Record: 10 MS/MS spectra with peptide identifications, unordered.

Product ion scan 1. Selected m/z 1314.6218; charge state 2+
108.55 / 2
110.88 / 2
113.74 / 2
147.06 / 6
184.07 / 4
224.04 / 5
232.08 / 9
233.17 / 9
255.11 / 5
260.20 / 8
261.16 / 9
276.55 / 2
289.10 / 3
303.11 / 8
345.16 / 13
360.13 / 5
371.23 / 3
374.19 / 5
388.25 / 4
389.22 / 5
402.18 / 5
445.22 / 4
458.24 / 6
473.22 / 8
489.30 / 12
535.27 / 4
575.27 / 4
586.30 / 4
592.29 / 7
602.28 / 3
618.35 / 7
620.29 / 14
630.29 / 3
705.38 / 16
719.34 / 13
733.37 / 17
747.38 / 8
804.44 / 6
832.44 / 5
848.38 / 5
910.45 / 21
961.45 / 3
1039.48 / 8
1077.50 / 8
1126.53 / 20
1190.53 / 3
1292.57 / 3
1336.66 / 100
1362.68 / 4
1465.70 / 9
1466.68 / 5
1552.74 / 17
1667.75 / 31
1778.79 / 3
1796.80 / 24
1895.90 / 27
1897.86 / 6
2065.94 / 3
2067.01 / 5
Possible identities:
1) LFAGC[+71.0371]GIVEDSEPISEYEETQIK | highly likely
Species: Bacillus subtilis
Peak annotations: 260.20 y2 | 388.25 y3 | 489.30 y4 | 618.35 y5 | 747.38 y6 | 910.45 y7 | 1039.48 y8 | 1126.53 y9 | 1336.66 y11 | 1465.70 y12 | 1552.74 y13 | 1667.75 y14 | 1796.80 y15 | 1895.90 y16 | 2065.94 y18 | 261.16 b2 | 389.22 b4 | 620.29 b6 | 733.37 b7 | 832.44 b8 | 1292.57 b12 | 371.23 y3-NH3 | 1778.79 y15-H2O | 602.28 b6-H2O | 233.17 a2 | 592.29 a6 | 705.38 a7 | 804.44 a8 | 232.08 GC[+71.0371] internal | 289.10 GC[+71.0371]G internal | 303.11 AGC[+71.0371] internal | 345.16 C[+71.0371]GI internal | 360.13 AGC[+71.0371]G internal

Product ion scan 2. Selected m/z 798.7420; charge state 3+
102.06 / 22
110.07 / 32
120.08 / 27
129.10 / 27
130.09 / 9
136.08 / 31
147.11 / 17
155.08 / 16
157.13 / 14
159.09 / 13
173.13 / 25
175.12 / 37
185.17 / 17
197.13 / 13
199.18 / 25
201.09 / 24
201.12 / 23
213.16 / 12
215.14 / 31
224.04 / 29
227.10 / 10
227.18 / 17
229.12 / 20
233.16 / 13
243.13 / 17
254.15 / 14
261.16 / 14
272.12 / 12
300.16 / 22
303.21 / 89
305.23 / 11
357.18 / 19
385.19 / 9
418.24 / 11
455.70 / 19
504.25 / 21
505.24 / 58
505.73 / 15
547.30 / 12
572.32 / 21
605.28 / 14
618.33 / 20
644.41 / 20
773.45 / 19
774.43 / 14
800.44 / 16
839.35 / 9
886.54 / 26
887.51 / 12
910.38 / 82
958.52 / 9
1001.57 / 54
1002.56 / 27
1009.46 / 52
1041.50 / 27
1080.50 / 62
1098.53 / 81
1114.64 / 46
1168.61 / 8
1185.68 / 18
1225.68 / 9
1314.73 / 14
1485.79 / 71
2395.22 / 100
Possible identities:
1) SLAHDDAEAVAEAIDLELLDKR | almost certain
Monoisotopic mass: 2393.2074 Da
Precursor error: -1.4 ppm
Species: Bacillus subtilis
Peak annotations: 175.12 y1 | 303.21 y2 | 418.24 y3 | 644.41 y5 | 773.45 y6 | 886.54 y7 | 1001.57 y8 | 1114.64 y9 | 1185.68 y10 | 1314.73 y11 | 201.12 b2 | 839.35 b8 | 910.38 b9 | 455.70 b9(2+) | 1009.46 b10 | 1080.50 b11 | 605.28 b12(2+) | 254.15 b3-H2O | 173.13 a2 | 199.18 LL-CO internal | 201.09 AE internal | 215.14 LE-CO internal | 227.18 LL internal | 229.12 ID internal | 243.13 LE internal | 272.12 AEA internal | 300.16 EAV internal | 102.06 Imm-E | 110.07 Imm-H

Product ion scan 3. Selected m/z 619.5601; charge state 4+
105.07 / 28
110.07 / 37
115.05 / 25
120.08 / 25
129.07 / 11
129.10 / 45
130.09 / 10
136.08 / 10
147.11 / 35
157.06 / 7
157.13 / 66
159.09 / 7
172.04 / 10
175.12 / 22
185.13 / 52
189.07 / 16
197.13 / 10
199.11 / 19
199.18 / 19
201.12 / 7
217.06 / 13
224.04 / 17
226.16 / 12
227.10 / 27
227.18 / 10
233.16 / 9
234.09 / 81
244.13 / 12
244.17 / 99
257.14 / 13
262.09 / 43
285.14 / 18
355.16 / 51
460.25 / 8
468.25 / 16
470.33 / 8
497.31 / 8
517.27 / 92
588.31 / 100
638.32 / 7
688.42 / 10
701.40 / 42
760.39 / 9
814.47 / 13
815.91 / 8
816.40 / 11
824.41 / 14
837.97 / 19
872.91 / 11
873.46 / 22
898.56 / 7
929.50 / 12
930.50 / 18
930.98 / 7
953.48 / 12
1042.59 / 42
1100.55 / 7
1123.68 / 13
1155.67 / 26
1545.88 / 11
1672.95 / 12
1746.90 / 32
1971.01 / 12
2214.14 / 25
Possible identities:
1) SC[+71.0371]PEQIVQLMHMHLDGDILPK | highly likely
Species: Bacillus subtilis
Peak annotations: 147.11 y1 | 244.17 y2 | 470.33 y4 | 638.32 y11(2+) | 760.39 y13(2+) | 824.41 y14(2+) | 1746.90 y15 | 930.50 y16(2+) | 2214.14 y19 | 262.09 b2 | 129.10 y1-H2O | 130.09 y1-NH3 | 226.16 y2-H2O | 815.91 y14-NH3(2+) | 1971.01 y17-NH3 | 234.09 a2 | 355.16 PEQ internal | 468.25 PEQI internal | 110.07 Imm-H

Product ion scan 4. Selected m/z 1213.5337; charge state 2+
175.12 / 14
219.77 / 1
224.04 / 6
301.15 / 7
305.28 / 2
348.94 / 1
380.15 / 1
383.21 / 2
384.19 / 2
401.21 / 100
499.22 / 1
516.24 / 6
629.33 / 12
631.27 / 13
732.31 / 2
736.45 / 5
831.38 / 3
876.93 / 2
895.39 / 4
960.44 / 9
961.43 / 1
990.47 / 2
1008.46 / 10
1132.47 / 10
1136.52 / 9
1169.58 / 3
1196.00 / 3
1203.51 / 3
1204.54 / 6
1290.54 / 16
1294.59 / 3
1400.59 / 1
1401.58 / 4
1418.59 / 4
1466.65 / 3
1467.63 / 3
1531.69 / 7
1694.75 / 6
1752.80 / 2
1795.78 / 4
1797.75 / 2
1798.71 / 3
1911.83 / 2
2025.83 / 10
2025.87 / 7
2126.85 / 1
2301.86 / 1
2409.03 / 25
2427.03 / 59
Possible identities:
1) KGDSQDTYLQSAGDESDLDPER | almost certain
Monoisotopic mass: 2425.0517 Da
Precursor error: +0.5 ppm
Species: Bacillus subtilis
Peak annotations: 175.12 y1 | 401.21 y3 | 629.33 y5 | 831.38 y7 | 960.44 y8 | 1132.47 y10 | 1203.51 y11 | 1290.54 y12 | 1418.59 y13 | 1531.69 y14 | 1694.75 y15 | 1795.78 y16 | 301.15 b3 | 516.24 b5 | 631.27 b6 | 732.31 b7 | 895.39 b8 | 1008.46 b9 | 1136.52 b10 | 1294.59 b12 | 1466.65 b14 | 1797.75 b17 | 2025.87 b19 | 383.21 y3-H2O | 384.19 y3-NH3 | 1400.59 y13-H2O | 1401.58 y13-NH3 | 499.22 b5-NH3 | 990.47 b9-H2O | 1204.54 prec-H2O(2+) | 380.15 DTY internal

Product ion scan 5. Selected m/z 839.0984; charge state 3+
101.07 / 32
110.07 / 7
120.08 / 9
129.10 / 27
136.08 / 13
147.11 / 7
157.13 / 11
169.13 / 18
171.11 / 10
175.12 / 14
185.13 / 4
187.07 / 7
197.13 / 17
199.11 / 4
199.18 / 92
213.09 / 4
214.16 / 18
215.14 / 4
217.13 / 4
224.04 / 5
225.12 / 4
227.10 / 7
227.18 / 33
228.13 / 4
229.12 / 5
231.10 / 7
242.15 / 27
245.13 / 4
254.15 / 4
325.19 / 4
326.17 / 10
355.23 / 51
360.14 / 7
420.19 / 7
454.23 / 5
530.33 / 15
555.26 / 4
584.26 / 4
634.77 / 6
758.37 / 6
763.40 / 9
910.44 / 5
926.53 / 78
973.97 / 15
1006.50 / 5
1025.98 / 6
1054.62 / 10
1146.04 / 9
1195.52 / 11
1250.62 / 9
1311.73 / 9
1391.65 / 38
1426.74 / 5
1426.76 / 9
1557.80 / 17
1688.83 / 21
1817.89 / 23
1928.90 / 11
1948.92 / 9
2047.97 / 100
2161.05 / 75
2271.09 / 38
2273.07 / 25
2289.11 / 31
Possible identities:
1) LIQLTEEMMDQEKPAIDLLER | almost certain
Monoisotopic mass: 2514.2710 Da
Precursor error: +1.0 ppm
Species: Bacillus subtilis
Peak annotations: 175.12 y1 | 530.33 y4 | 926.53 y8 | 1054.62 y9 | 1311.73 y11 | 1426.76 y12 | 1557.80 y13 | 1688.83 y14 | 1817.89 y15 | 973.97 y16(2+) | 2047.97 y17 | 2161.05 y18 | 2289.11 y19 | 227.18 b2 | 355.23 b3 | 1928.90 y16-H2O | 2271.09 y19-H2O | 199.18 a2 | 157.13 AI-CO internal | 185.13 AI internal | 197.13 LT-H2O internal | 213.09 TE-H2O internal | 214.16 IQ-CO internal | 215.14 LT internal | 229.12 ID internal | 231.10 TE internal | 242.15 IQ internal | 360.14 TEE internal | 101.07 Imm-Q

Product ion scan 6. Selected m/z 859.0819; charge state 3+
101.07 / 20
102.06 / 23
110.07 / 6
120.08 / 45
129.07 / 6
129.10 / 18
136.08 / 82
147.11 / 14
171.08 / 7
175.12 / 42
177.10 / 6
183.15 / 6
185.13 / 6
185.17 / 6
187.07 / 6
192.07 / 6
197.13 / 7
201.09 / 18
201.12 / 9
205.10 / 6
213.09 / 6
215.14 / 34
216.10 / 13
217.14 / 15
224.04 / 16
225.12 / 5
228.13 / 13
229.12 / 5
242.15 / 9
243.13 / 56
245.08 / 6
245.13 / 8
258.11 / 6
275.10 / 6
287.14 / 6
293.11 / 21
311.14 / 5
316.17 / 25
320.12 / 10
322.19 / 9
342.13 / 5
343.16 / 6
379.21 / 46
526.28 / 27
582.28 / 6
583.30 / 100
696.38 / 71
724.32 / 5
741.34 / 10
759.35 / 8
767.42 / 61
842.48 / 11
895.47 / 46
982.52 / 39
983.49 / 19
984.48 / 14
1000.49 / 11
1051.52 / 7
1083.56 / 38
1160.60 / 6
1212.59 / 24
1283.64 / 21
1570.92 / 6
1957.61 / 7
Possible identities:
1) LELNDSSLQYEAETSQALGFGFR | almost certain
Monoisotopic mass: 2574.2238 Da
Precursor error: +0.0 ppm
Species: Bacillus subtilis
Peak annotations: 175.12 y1 | 322.19 y2 | 379.21 y3 | 526.28 y4 | 583.30 y5 | 696.38 y6 | 767.42 y7 | 895.47 y8 | 982.52 y9 | 1083.56 y10 | 1212.59 y11 | 1283.64 y12 | 243.13 b2 | 759.35 b7 | 1000.49 b9 | 225.12 b2-H2O | 741.34 b7-H2O | 215.14 a2 | 177.10 GF-CO internal | 185.13 AL internal | 201.09 EA internal | 201.12 SL internal | 205.10 GF internal | 216.10 SQ internal | 228.13 LN internal | 242.15 LQ internal | 275.10 YE-H2O internal | 287.14 SQA internal | 293.11 YE internal | 343.16 LND internal | 101.07 Imm-Q | 102.06 Imm-E | 120.08 Imm-F | 136.08 Imm-Y

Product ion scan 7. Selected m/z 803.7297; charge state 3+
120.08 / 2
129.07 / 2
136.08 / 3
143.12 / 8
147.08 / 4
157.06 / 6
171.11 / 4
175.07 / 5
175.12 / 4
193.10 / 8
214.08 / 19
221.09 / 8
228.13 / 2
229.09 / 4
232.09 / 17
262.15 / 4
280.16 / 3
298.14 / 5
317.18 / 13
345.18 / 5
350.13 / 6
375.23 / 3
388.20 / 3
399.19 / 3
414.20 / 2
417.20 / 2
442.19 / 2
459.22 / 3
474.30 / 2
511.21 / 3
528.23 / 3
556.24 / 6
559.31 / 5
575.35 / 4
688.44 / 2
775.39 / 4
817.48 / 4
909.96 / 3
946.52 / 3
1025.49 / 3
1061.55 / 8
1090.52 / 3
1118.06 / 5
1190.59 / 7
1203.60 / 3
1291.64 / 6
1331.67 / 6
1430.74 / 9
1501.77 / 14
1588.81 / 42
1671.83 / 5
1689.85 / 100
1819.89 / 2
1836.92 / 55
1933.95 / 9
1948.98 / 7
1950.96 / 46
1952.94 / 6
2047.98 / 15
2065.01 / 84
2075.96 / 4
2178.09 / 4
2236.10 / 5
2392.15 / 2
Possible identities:
1) SSGLNNFTSAVQLLSDTDRNNR | almost certain
Monoisotopic mass: 2408.1680 Da
Precursor error: -0.3 ppm
Species: Bacillus subtilis
Peak annotations: 175.12 y1 | 559.31 y4 | 280.16 y4(2+) | 775.39 y6 | 388.20 y6(2+) | 1090.52 y9 | 1203.60 y10 | 1331.67 y11 | 1430.74 y12 | 1501.77 y13 | 1588.81 y14 | 1689.85 y15 | 1836.92 y16 | 1950.96 y17 | 2065.01 y18 | 2178.09 y19 | 1118.06 y20(2+) | 175.07 b2 | 232.09 b3 | 345.18 b4 | 459.22 b5 | 1671.83 y15-H2O | 1819.89 y16-NH3 | 909.96 y16-H2O(2+) | 1933.95 y17-NH3 | 2047.98 y18-NH3 | 157.06 b2-H2O | 214.08 b3-H2O | 442.19 b5-NH3 | 556.24 b6-NH3 | 147.08 a2 | 317.18 a4 | 143.12 GL-CO internal | 171.11 GL internal | 228.13 LN internal | 229.09 NN internal | 417.20 LSDT internal | 120.08 Imm-F

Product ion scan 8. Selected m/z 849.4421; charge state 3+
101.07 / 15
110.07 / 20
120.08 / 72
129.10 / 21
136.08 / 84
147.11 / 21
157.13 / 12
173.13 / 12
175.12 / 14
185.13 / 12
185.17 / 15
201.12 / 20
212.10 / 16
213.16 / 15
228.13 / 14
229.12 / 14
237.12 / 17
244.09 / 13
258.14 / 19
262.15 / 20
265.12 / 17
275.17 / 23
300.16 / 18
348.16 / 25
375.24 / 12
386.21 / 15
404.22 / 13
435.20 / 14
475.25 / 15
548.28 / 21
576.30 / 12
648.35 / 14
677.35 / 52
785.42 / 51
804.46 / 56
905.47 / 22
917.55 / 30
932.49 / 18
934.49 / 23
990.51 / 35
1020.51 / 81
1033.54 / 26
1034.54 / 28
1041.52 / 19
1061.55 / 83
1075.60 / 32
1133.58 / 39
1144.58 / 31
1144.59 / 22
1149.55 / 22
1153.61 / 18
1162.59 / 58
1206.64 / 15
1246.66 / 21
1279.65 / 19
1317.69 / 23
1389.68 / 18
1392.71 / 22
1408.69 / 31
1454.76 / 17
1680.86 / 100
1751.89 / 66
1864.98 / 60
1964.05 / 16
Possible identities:
1) ALQKEDELNIGEMSALSQTILSR | highly likely
Monoisotopic mass: 2545.3058 Da
Precursor error: -0.5 ppm
Species: Bacillus subtilis
Peak annotations: 175.12 y1 | 262.15 y2 | 375.24 y3 | 804.46 y7 | 917.55 y8 | 1075.60 y10 | 1392.71 y13 | 185.13 b2 | 1041.52 b9 | 1317.69 y12-H2O | 157.13 a2 | 101.07 Imm-Q

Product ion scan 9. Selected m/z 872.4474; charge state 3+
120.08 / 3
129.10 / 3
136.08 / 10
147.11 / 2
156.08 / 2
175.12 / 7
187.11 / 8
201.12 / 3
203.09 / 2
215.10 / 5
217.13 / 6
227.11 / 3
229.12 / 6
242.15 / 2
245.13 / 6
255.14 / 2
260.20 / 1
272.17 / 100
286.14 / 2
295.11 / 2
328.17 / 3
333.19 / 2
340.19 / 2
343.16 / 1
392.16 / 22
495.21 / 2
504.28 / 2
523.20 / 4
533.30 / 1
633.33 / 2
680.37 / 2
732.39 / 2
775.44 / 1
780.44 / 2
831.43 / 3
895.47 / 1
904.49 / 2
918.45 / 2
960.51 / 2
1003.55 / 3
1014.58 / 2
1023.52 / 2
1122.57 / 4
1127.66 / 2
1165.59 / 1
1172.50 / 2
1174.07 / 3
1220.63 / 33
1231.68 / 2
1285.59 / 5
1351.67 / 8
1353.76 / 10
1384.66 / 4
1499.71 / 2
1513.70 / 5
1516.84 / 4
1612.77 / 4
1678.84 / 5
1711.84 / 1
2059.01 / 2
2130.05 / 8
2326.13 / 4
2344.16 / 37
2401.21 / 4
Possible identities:
1) DVAGADEEKQELVEVVEFLKDPR | almost certain
Monoisotopic mass: 2614.3126 Da
Precursor error: +3.0 ppm
Species: Bacillus subtilis
Peak annotations: 175.12 y1 | 272.17 y2 | 775.44 y6 | 904.49 y7 | 1003.55 y8 | 1231.68 y10 | 1165.59 y20(2+) | 2401.21 y21 | 215.10 b2 | 286.14 b3 | 343.16 b4 | 1172.50 b11 | 1285.59 b12 | 1384.66 b13 | 1513.70 b14 | 1612.77 b15 | 1711.84 b16 | 2344.16 b21 | 255.14 y2-NH3 | 2326.13 b21-H2O | 187.11 a2 | 201.12 VE-CO internal | 229.12 VE internal | 504.28 FLKD internal | 120.08 Imm-F

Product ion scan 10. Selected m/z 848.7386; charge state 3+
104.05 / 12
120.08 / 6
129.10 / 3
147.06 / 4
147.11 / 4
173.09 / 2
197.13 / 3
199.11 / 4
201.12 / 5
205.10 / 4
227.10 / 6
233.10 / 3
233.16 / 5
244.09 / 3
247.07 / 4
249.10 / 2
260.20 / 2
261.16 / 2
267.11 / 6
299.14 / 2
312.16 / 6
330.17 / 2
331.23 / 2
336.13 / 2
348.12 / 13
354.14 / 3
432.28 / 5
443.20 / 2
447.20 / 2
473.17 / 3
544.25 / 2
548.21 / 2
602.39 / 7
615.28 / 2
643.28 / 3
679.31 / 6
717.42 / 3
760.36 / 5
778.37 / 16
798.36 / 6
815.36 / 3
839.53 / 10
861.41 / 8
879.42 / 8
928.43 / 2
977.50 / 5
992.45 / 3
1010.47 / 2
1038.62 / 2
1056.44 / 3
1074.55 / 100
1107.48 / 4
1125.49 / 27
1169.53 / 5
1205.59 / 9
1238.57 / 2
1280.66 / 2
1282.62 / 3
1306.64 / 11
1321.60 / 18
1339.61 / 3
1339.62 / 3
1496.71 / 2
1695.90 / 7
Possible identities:
1) EHSPDLVTMDITMPEMDGITALK | almost certain
Monoisotopic mass: 2543.1957 Da
Precursor error: -0.7 ppm
Species: Bacillus subtilis
Peak annotations: 147.11 y1 | 260.20 y2 | 331.23 y3 | 432.28 y4 | 602.39 y6 | 717.42 y7 | 977.50 y9 | 1074.55 y10 | 1205.59 y11 | 1306.64 y12 | 267.11 b2 | 354.14 b3 | 679.31 b6 | 778.37 b7 | 879.42 b8 | 1010.47 b9 | 1125.49 b10 | 1238.57 b11 | 1339.62 b12 | 1107.48 b20(2+) | 129.10 y1-H2O | 249.10 b2-H2O | 336.13 b3-H2O | 548.21 b5-H2O | 760.36 b7-H2O | 861.41 b8-H2O | 992.45 b9-H2O | 1321.60 b12-H2O | 173.09 TA internal | 199.11 PE-CO internal | 201.12 VT internal | 205.10 TM-CO internal | 227.10 PE internal | 233.10 TM internal | 247.07 MD internal | 312.16 DIT-H2O internal | 330.17 DIT internal | 348.12 TMD internal | 473.17 PEMD internal | 104.05 Imm-M

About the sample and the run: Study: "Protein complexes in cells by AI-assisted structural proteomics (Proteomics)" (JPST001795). The material is from Bacillus subtilis subsp. subtilis str. 168. In-cell crosslinking mass spectrometry (DSSO crosslinker) and co-fractionation mass spectrometry were combined to identify protein–protein interactions in Bacillus subtilis 168. The interactions were then modelled with AlphaFold-Multimer. A whole-cell label-free proteome of untreated cells was used to estimate protein abundance. Conditions of this sample: strain: 168. Cleaved with trypsin. Source instrument: Q Exactive.